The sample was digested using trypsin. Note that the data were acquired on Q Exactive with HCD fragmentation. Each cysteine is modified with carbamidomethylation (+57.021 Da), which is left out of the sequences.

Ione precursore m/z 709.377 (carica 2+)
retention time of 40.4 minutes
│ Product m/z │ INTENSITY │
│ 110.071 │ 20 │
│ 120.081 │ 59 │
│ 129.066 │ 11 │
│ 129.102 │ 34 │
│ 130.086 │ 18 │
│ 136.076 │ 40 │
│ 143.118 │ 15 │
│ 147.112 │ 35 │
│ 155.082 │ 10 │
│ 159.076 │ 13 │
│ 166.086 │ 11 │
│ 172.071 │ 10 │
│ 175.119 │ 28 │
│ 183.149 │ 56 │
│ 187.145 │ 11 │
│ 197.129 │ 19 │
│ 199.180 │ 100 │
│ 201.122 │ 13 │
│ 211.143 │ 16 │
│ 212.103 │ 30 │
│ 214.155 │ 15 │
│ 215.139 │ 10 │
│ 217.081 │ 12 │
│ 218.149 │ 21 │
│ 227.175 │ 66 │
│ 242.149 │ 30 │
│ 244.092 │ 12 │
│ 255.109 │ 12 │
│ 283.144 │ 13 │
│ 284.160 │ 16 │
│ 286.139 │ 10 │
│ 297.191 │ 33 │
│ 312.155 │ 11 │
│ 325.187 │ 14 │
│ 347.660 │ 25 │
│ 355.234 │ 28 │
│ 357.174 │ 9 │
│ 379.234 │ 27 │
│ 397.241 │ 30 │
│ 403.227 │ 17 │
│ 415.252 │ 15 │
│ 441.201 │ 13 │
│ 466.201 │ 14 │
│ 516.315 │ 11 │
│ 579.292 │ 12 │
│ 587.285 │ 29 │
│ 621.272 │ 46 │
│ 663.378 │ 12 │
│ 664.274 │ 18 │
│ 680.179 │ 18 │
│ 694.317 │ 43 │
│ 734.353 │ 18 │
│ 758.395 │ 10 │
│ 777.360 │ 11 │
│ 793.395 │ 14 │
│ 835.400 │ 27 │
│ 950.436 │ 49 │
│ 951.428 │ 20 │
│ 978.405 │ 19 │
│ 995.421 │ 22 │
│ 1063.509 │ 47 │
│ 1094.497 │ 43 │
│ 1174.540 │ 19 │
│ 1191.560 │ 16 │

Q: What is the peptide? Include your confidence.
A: ILQLDTLSEEEK - 0.99

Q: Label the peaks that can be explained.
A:
129.102 y1-H2O+
130.086 y1-NH3+
147.112 y1+
199.180 a2+
227.175 b2+
355.234 b3+
357.174 internal-QLD
587.285 y10-H2O++
621.272 y5+
734.353 y6+
835.400 y7+
950.436 y8+
1063.509 y9+
1174.540 y10-NH3+
1191.560 y10+

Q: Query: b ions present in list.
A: b2 and b3.